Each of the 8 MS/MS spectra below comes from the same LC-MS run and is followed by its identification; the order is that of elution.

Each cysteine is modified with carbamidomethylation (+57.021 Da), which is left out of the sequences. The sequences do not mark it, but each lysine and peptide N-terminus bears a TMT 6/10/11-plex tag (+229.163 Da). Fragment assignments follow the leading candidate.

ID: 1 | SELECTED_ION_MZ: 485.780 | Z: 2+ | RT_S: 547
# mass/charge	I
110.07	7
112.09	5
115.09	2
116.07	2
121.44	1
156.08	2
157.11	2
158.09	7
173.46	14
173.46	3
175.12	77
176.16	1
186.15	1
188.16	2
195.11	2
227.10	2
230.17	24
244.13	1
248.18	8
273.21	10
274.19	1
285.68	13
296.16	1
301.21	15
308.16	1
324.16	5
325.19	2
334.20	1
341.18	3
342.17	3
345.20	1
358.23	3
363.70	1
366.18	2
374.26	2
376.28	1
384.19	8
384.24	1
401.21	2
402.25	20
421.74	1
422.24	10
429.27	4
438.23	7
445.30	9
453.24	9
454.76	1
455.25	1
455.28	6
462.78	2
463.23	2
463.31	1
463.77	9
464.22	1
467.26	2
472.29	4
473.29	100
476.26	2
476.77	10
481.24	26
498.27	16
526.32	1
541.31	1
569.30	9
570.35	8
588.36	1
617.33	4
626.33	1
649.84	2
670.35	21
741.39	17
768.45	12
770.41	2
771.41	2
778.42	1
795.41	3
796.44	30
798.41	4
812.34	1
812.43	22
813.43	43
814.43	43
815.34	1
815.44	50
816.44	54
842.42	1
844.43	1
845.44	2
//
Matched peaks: 112.09 immonium R-NH3; 157.11 y1-H2O; 158.09 y1-NH3; 175.12 y1; 195.11 int PP; 227.10 int PE; 230.17 cleaved tag; 273.21 a1; 301.21 b1; 324.16 int PPE; 374.26 a2; 384.19 y3-NH3; 384.24 b2-H2O; 401.21 y3; 402.25 b2; 445.30 a3; 455.28 b3-H2O; 473.29 b3; 476.77 parent-H2O²⁺; 481.24 y4-NH3; 498.27 y4; 569.30 y5; 570.35 b4; 670.35 y6; 768.45 a6; 778.42 b6-H2O; 796.44 b6
Peptide call: ATAPPER (prob. 98%)
Calculated monoisotopic mass: 969.5446 Da | Matched intensity: 52% | Protein match: Piercer of microtubule wall 1 protein (PIERCE1, Q5BN46)

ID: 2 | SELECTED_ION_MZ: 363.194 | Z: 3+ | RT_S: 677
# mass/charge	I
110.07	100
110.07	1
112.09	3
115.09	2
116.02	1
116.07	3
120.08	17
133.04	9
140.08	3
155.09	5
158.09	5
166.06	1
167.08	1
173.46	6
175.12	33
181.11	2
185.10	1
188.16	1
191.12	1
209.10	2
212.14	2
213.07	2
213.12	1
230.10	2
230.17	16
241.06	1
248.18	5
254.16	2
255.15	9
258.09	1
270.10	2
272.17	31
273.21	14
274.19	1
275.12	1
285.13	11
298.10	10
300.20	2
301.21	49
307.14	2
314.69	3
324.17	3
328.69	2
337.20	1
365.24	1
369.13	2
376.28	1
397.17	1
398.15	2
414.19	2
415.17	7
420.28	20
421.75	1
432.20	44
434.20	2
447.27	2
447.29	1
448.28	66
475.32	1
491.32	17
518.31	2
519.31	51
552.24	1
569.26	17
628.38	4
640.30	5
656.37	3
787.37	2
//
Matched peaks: 110.07 immonium H; 112.09 immonium R-NH3; 120.08 immonium F; 133.04 immonium C(cam); 158.09 y1-NH3; 175.12 y1; 181.11 int AH-CO; 209.10 int AH; 230.10 int CP-CO; 230.17 cleaved tag; 254.16 y2-H2O; 255.15 y2-NH3; 258.09 int CP; 270.10 int HC-CO; 272.17 y2; 273.21 a1; 285.13 y4²⁺; 298.10 int HC; 301.21 b1; 328.69 b4²⁺; 369.13 int AHC; 414.19 y3-H2O; 415.17 y3-NH3; 420.28 a2; 432.20 y3; 448.28 b2; 491.32 a3; 519.31 b3; 552.24 y4-NH3; 569.26 y4; 628.38 a4; 640.30 y5; 656.37 b4; 787.37 y6
Peptide call: AFAHCPR (prob. 99%)
Calculated monoisotopic mass: 1086.5596 Da | Matched intensity: 89% | Protein match: Chondroadherin-like protein (CHADL, Q6NUI6)

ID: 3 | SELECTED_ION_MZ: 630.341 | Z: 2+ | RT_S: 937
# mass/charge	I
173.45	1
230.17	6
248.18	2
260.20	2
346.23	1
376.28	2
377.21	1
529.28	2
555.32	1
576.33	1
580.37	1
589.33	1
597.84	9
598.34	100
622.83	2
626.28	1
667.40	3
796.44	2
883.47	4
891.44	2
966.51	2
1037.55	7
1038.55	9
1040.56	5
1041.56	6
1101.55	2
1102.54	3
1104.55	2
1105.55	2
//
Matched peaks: 230.17 cleaved tag; 376.28 y1; 377.21 b1; 529.28 b3-CH4SO; 580.37 y3; 598.34 parent-CH4SO²⁺; 667.40 y4; 796.44 y5; 883.47 y6
Peptide call: M[+15.9949]SESGFK (prob. 90%)
Calculated monoisotopic mass: 1258.6633 Da | Matched intensity: 66% | Protein match: Fibronectin (FN1, P02751)

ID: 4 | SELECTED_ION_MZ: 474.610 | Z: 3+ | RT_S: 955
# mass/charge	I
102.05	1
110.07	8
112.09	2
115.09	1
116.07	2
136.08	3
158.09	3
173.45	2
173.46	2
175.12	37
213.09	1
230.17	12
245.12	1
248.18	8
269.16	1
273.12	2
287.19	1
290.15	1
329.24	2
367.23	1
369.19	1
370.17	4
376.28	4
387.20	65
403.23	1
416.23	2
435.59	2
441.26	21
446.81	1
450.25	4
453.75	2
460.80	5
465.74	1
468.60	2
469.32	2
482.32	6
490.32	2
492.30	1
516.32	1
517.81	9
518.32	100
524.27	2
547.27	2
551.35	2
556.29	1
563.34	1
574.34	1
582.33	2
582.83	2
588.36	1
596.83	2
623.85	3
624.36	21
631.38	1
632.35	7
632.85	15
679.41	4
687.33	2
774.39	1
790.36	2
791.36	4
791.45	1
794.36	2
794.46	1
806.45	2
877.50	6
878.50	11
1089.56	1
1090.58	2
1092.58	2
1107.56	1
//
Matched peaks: 112.09 immonium R-NH3; 136.08 immonium Y; 158.09 y1-NH3; 175.12 y1; 213.09 int DP; 230.17 cleaved tag; 273.12 y2-NH3; 287.19 b1; 290.15 y2; 369.19 y3-H2O; 370.17 y3-NH3; 387.20 y3; 450.25 b2; 460.80 b4²⁺; 468.60 parent-H2O³⁺; 518.32 b5²⁺; 563.34 b3; 624.36 b7²⁺
Peptide call: GYLKDPDR (prob. 99%)
Calculated monoisotopic mass: 1420.8080 Da | Matched intensity: 61% | Protein match: Long-chain-fatty-acid--CoA ligase 6 (ACSL6, Q9UKU0)

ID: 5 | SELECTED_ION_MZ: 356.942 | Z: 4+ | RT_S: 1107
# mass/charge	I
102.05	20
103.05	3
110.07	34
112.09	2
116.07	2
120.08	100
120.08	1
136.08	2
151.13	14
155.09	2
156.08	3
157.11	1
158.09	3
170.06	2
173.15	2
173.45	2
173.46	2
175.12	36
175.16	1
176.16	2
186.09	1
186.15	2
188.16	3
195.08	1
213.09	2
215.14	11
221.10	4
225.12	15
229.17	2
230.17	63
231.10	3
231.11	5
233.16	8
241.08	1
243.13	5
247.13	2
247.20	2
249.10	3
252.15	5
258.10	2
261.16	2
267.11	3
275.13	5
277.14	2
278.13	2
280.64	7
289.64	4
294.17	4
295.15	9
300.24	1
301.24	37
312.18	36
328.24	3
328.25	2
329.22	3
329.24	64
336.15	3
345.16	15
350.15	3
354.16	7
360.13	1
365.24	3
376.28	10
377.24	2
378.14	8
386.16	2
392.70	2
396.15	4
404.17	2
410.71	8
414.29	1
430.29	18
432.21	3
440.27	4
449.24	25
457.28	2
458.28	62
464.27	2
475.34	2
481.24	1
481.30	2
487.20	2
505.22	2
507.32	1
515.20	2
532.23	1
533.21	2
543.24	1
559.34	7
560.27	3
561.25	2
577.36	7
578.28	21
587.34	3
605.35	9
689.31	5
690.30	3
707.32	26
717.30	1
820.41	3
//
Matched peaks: 102.05 immonium E; 110.07 immonium H; 112.09 immonium R-NH3; 120.08 immonium F; 157.11 y1-H2O; 158.09 y1-NH3; 175.12 y1; 215.14 int LE-CO; 225.12 y3²⁺; 230.17 cleaved tag; 233.16 int FL-CO; 243.13 int LE; 247.13 int HH-CO; 249.10 int EH-H2O; 261.16 int FL; 267.11 int EH; 275.13 int HH; 280.64 y4-H2O²⁺; 289.64 y4²⁺; 294.17 y2-H2O; 295.15 y2-NH3; 301.24 a1; 312.18 y2; 329.24 b1; 345.16 y5-H2O²⁺; 354.16 y5²⁺; 378.14 int EEH-H2O; 386.16 int EHH-H2O; 396.15 int EEH; 404.17 int EHH; 410.71 y6²⁺; 430.29 a2; 432.21 y3-NH3; 440.27 b2-H2O; 449.24 y3; 458.28 b2; 533.21 int EEHH; 560.27 y4-H2O; 561.25 y4-NH3; 577.36 a3; 578.28 y4; 587.34 b3-H2O; 605.35 b3; 689.31 y5-H2O; 690.30 y5-NH3; 707.32 y5; 820.41 y6
Peptide call: VEFLEEHHR (prob. 99%)
Calculated monoisotopic mass: 1423.7411 Da | Matched intensity: 84% | Protein match: Cilia- and flagella-associated protein 206 (CFAP206, Q8IYR0)

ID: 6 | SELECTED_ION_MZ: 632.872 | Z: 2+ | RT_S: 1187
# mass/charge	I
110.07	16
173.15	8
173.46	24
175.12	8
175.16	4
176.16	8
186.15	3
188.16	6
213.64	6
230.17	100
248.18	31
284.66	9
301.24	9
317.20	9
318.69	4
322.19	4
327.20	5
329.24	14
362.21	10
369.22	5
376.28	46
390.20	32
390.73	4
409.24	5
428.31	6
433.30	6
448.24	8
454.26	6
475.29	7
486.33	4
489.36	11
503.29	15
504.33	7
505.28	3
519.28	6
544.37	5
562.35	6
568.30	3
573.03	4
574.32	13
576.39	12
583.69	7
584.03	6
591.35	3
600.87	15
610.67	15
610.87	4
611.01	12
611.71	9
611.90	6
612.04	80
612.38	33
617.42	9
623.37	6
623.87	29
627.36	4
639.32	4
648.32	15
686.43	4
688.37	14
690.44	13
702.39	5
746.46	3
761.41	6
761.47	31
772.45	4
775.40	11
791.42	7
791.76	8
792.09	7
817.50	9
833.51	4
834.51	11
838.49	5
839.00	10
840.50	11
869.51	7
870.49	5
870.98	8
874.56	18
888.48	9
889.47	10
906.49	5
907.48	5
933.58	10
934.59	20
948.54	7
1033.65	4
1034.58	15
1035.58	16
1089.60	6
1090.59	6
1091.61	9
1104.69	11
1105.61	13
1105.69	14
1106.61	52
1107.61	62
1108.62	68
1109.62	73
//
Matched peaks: 230.17 cleaved tag; 317.20 b1; 376.28 y1; 448.24 b2; 504.33 y2; 519.28 b3; 617.42 y3; 623.87 parent-H2O²⁺; 648.32 b4; 746.46 y4; 761.41 b5; 817.50 y5; 889.47 b6; 948.54 y6
Peptide call: SMAELQK (prob. 90%)
Calculated monoisotopic mass: 1263.7263 Da | Matched intensity: 19% | Protein match: Cilia- and flagella-associated protein 251 (CFAP251, Q8TBY9)

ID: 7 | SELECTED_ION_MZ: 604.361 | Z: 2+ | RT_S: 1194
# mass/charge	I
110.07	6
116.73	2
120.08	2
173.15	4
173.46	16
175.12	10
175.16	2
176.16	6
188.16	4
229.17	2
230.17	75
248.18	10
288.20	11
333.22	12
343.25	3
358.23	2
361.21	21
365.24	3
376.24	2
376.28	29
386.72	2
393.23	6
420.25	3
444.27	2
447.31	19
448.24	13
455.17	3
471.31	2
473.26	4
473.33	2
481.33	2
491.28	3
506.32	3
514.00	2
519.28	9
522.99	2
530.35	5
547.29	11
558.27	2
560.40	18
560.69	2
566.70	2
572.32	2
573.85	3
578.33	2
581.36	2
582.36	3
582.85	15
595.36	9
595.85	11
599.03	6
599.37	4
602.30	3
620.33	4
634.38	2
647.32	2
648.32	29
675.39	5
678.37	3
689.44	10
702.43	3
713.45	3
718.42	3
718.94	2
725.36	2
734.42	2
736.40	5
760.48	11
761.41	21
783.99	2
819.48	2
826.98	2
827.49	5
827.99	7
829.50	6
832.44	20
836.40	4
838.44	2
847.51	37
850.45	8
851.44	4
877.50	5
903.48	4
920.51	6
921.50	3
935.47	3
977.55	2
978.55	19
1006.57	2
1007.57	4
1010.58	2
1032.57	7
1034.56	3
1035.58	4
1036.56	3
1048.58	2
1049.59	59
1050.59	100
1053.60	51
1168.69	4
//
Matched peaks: 230.17 cleaved tag; 333.22 a1; 361.21 b1; 376.28 y1; 420.25 a2; 447.31 y2; 448.24 b2; 491.28 a3; 519.28 b3; 560.40 y3; 595.36 parent-H2O²⁺; 595.85 parent-H2O²⁺ M+1; 620.33 a4; 648.32 b4; 689.44 y4; 760.48 y5; 761.41 b5; 829.50 y6-H2O; 832.44 b6; 847.51 y6
Peptide call: MSAELAK (prob. 99%)
Calculated monoisotopic mass: 1206.7048 Da | Matched intensity: 40% | Protein match: La-related protein 1 (LARP1, Q6PKG0)

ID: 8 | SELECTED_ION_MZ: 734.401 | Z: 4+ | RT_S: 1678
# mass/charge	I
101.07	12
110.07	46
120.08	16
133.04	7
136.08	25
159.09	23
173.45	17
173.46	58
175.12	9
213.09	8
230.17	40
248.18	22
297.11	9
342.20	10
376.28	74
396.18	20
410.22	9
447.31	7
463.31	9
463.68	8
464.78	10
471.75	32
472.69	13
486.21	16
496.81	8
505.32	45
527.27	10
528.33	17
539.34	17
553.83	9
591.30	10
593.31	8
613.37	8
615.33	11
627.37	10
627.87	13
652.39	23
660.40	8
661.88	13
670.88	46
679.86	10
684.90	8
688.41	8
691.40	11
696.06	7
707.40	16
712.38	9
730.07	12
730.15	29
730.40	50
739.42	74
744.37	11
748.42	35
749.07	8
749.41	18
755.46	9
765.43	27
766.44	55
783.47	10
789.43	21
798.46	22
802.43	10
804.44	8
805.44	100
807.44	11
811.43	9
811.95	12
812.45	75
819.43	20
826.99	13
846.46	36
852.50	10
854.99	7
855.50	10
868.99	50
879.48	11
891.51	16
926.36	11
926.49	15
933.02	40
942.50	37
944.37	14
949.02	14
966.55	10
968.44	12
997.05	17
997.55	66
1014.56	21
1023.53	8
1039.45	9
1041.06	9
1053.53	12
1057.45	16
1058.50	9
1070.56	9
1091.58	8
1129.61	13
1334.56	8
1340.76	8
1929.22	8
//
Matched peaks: 101.07 immonium Q; 110.07 immonium H; 120.08 immonium F; 136.08 immonium Y; 159.09 immonium W; 230.17 cleaved tag; 376.28 y1; 471.75 y6²⁺; 496.81 b4²⁺; 505.32 y2; 527.27 y7-NH3²⁺; 553.83 b5²⁺; 591.30 y8-NH3²⁺; 627.37 b6²⁺; 627.87 b6²⁺ M+1; 661.88 b7-H2O²⁺; 670.88 b7²⁺; 691.40 y3; 730.15 parent-NH3⁴⁺; 730.40 parent-NH3⁴⁺ M+1; 748.42 y4; 805.44 y5; 812.45 b9²⁺; 868.99 b10²⁺; 933.02 b11²⁺; 942.50 y6; 997.05 b12²⁺; 1053.53 y7-NH3; 1070.56 y7; 1340.76 b7
Peptide call: YLKENFSPWIQQHGGWEK (prob. 99%)
Calculated monoisotopic mass: 2933.5797 Da | Matched intensity: 46% | Protein match: Apoptosis facilitator Bcl-2-like protein 14 (BCL2L14, Q9BZR8)

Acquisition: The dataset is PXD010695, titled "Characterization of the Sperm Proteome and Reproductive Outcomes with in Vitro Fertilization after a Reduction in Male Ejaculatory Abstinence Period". Sample source (organism): Homo sapiens. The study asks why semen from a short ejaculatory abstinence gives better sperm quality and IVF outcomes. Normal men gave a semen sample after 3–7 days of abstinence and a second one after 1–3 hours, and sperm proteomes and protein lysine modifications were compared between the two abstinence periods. Protein cleavage by trypsin. Peptides were fragmented with HCD and the spectra were recorded on Orbitrap Fusion.